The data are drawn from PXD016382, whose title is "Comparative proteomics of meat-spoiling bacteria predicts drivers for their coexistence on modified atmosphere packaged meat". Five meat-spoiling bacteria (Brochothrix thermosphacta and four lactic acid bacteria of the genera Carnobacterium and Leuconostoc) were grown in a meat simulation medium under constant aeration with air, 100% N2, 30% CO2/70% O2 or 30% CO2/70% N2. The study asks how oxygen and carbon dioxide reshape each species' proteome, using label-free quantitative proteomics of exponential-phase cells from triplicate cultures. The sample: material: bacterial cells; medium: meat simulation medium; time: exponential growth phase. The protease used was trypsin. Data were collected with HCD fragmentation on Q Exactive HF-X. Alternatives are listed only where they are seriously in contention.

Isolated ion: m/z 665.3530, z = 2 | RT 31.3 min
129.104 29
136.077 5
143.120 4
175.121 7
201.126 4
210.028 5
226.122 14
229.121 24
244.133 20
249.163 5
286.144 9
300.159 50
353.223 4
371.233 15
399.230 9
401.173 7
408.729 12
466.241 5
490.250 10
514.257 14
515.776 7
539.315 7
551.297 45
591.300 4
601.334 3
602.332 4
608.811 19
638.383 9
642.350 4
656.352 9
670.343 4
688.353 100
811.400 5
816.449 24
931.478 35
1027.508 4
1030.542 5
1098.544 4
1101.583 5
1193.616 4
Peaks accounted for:
175.121  y1
490.250  y4
591.300  y5
688.353  y6
816.449  y7
408.729  y7²⁺
931.478  y8
466.241  y8²⁺
1030.542  y9
515.776  y9²⁺
1101.583  y10
551.297  y10²⁺
608.811  y11²⁺
229.121  b2
300.159  b3
399.230  b4
514.257  b5
642.350  b6
670.343  y6-H2O
201.126  a2
371.233  a4
656.352  precursor-H2O²⁺
244.133  internal-DK
286.144  internal-DAV
401.173  internal-DAVD
Best match: IDAVDKPTPMSR
Conf.: 99%
Not ruled out: nothing close
PTMs: none
Formula: C56H96N16O19S
Precursor error: +11.7 ppm
Explained intensity: 81%
Bond coverage: 9 of 11
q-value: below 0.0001
Observed mass: 1328.691 Da